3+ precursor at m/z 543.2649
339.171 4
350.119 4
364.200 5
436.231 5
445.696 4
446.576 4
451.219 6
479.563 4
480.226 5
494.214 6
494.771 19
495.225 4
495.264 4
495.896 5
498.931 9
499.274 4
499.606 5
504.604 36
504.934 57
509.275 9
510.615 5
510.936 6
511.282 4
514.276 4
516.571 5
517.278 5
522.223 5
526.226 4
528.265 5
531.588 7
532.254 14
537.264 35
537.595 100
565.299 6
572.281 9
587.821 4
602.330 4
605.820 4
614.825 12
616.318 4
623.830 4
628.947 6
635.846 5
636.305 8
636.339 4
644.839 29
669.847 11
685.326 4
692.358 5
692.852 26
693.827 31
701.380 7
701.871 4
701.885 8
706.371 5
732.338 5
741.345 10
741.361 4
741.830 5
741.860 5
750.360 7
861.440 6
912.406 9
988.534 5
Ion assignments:
339.171	b_3-H2O
445.696	y_7^2
494.771	y_9-H3PO4^2
495.225	y_8^2
510.615	prec-H3PO4^3
537.264	prec-H2O^3
537.595	prec-NH3^3
623.830	b_12-H3PO4^2
636.305	y_11^2
644.839	y_12-H3PO4^2
685.326	y_12-NH3^2
692.358	b_13-H3PO4^2
693.827	y_12^2
701.380	y_13-H3PO4^2
701.885	y_13-H3PO4^2+i
732.338	b_13-H2O^2
741.345	b_13^2
741.361	y_13-H2O^2
741.860	y_13-NH3^2
750.360	y_13^2
988.534	y_9-H3PO4
Peptide matches:
1) QLDGKPVRPDS(+79.97)AHK	99%
Mods: phosphorylation on S11; Monoisotopic mass: 1626.7879 Da; Error: -9.2 ppm; Bonds covered: 6 of 13; Protein: Palladin (PALLD, Q8WX93); Position in protein: 1169-1182; Precursor neutral mass: 1626.773 Da; Stretches of unproven order: G4-P6, R8-H13

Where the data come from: Derived from Homo sapiens. Proteins were proteolysed with trypsin. Acquisition was done on autoflex.